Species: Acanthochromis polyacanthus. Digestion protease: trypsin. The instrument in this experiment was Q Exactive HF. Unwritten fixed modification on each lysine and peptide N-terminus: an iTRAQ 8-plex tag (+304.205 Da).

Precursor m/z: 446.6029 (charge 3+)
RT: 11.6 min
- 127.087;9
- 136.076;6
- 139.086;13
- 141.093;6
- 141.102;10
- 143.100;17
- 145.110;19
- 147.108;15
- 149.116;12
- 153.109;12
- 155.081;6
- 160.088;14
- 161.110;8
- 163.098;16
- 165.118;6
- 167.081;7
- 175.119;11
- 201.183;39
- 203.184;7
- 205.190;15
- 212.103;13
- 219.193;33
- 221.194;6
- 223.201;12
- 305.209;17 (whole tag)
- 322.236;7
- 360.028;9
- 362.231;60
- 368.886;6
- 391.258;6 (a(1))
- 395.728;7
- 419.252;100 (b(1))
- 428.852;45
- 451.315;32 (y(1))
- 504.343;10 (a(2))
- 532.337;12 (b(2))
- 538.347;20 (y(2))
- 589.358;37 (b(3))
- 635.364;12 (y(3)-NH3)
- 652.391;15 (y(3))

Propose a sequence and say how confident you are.
1. NLGPNSK (confidence 0.99)